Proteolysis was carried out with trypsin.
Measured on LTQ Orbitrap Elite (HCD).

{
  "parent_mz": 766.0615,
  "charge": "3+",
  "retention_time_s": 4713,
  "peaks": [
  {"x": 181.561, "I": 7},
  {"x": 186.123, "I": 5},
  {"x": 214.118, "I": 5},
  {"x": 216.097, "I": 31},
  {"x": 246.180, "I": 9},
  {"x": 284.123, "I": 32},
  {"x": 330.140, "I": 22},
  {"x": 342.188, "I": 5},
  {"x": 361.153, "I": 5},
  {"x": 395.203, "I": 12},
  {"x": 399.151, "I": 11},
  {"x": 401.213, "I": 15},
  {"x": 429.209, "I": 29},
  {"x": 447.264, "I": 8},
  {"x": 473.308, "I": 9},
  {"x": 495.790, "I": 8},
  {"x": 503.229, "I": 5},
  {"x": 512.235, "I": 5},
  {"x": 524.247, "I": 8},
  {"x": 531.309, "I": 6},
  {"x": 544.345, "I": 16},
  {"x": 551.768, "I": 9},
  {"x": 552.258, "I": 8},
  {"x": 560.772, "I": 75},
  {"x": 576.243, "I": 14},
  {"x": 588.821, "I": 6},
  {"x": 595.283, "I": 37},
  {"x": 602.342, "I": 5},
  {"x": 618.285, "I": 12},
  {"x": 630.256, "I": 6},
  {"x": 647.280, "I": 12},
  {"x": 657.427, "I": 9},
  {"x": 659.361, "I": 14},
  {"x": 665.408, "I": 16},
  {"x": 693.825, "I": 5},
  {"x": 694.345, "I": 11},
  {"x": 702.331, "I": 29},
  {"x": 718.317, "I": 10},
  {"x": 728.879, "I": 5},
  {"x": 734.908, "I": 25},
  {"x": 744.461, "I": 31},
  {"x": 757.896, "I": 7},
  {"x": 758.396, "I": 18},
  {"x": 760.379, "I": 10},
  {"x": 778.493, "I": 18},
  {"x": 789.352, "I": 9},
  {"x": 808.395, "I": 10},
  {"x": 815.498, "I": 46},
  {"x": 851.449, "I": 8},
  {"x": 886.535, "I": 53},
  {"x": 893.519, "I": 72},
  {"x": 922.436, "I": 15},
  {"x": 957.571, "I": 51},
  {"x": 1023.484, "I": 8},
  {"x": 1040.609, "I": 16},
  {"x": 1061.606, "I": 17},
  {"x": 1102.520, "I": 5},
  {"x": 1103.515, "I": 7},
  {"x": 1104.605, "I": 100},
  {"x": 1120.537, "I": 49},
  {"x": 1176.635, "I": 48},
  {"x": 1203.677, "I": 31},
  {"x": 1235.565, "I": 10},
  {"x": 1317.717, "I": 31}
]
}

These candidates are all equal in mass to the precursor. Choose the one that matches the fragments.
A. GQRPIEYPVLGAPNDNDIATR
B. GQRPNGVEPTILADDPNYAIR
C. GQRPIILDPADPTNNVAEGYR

C: GQRPIILDPADPTNNVAEGYR.

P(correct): 0.99
Peak labels: {"y10^2": 560.772, "b8": 893.519, "y10": 1120.537, "b11": 1176.635, "y5": 595.283, "int. DPA": 284.123, "y13^2": 702.331, "b7": 778.493, "b10": 1061.606, "b6": 665.408, "y8": 922.436, "y11^2": 618.285, "y3": 395.203, "y6": 694.345, "int. DPAD": 399.151, "y7": 808.395, "precursor-NH3^3": 760.379, "y11": 1235.565, "y10-H2O^2": 551.768, "y9": 1023.484, "b16^2": 851.449, "y4": 524.247, "b8^2": 447.264, "b9^2": 495.790, "y10-NH3^2": 552.258, "y10-NH3": 1103.515, "b10^2": 531.309, "b11^2": 588.821, "int. NV": 214.118, "int. NV-CO": 186.123, "y10-H2O": 1102.520, "b3": 342.188}
Further peaks fit a co-eluting peptide: SQNVM(ox)AAASIANIVK (2+), giving b2 216.097, y2 246.180, b3 330.140, b4 429.209, y4 473.308, y5 544.345, b5 576.243, b6 647.280, y6 657.427, b7 718.317, y7 744.461, b8 789.352, y8 815.498, y9 886.535, y10 957.571, y11 1104.605, y12 1203.677, y13 1317.717